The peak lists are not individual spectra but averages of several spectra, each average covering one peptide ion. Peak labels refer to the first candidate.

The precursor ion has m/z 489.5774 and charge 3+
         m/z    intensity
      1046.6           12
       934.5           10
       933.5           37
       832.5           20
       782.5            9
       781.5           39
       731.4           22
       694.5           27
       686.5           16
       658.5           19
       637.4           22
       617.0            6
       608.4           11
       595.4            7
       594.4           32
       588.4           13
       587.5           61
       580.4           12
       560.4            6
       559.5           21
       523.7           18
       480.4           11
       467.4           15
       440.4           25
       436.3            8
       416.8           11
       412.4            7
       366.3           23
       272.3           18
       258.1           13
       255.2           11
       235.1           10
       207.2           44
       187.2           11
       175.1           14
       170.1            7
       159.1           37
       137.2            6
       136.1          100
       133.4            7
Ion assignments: 136.1 (imm(Y)) | 159.1 (imm(W)) | 175.1 (y1) | 207.2 (a2) | 235.1 (b2) | 366.3 (y6++) | 416.8 (y7++) | 467.4 (y8++) | 480.4 (y4) | 523.7 (y9++) | 594.4 (y5) | 595.4 (y5 iso1) | 617.0 (y10++) | 731.4 (y6) | 832.5 (y7) | 933.5 (y8) | 934.5 (y8 iso1) | 1046.6 (y9)
Ranked matches:
#1 YAWLTTHNSFAR (confidence 0.99)
Formula: C68H95N19O18
Calculated mass: 1465.7102 Da
Matched intensity: 54%
Residues the ladder does not order: Y1-A2, S9-A11

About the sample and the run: The sample was sourced from Zea mays. Tandem mass spectra were obtained by HCD. The fragment scans are low resolution (about ±0.5 m/z).